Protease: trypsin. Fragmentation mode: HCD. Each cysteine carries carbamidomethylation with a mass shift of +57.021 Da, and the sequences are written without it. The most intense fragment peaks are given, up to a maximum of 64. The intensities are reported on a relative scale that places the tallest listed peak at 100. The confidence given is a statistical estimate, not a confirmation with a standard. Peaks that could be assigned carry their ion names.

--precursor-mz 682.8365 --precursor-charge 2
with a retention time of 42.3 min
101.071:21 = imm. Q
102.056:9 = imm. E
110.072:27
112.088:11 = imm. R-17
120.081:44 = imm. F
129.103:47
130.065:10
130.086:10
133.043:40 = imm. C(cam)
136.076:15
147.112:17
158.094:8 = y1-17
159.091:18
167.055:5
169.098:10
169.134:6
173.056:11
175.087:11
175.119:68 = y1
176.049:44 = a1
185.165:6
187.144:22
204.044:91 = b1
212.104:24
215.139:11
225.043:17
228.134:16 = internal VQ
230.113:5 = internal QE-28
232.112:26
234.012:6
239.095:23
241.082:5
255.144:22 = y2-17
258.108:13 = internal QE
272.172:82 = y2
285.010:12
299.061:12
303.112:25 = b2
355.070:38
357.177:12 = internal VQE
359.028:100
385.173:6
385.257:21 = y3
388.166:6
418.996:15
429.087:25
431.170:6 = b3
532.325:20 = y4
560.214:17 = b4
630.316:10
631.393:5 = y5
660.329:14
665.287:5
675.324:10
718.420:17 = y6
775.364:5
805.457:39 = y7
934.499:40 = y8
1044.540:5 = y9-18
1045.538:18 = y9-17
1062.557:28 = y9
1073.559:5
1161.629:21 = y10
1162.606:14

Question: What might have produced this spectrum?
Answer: (+43.01)-CVQESSVFIPR, 0.99

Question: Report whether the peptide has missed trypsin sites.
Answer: The peptide contains none.

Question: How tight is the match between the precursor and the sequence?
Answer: Using the theoretical m/z of 682.8350, one obtains an error of +2.2 ppm.

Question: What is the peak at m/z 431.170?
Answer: m/z 431.170 is labelled b3, which refers to the first 3 residues (CVQ), charge 1+.

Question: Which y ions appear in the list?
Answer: y1, y2, y3, y4, y5, y6, y7, y8, y9 and y10.